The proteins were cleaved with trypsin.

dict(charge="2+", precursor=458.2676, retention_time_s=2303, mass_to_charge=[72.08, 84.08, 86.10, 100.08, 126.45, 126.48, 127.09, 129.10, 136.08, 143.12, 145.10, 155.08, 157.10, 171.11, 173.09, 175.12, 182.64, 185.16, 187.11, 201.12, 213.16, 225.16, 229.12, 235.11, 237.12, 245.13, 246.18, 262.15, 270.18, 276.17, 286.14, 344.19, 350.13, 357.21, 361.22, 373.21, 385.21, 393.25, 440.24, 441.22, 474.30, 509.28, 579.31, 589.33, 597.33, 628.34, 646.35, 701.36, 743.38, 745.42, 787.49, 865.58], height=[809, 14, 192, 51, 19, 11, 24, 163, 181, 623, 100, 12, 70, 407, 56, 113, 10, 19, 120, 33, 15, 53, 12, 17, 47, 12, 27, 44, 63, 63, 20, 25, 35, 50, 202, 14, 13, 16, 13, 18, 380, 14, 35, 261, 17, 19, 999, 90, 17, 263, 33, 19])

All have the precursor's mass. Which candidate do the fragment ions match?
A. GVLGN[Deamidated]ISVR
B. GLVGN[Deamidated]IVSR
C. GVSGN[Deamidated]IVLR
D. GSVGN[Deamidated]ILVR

Select B (GLVGN[Deamidated]IVSR). Matched b and y fragment ions: 7 for A, 10 for B, 2 for C and 1 for D.

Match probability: 0.99
Ion assignments: {"imm. V": 72.08, "imm. L/I": 86.10, "int(VG-CO)": 129.10, "a2": 143.12, "int(VG)": 157.10, "b2": 171.11, "y1": 175.12, "int(LV-CO)": 185.16, "int(VS)": 187.11, "int(N[Deamidated]I-CO)": 201.12, "int(LV)": 213.16, "int(N[Deamidated]I)": 229.12, "y2-NH3": 245.13, "y2": 262.15, "b3": 270.18, "int(GN[Deamidated]I)": 286.14, "y3-NH3": 344.19, "y3": 361.22, "y7²⁺": 373.21, "int(LVGN[Deamidated])": 385.21, "y4": 474.30, "y5": 589.33, "y6-H2O": 628.34, "y6": 646.35, "y7": 745.42}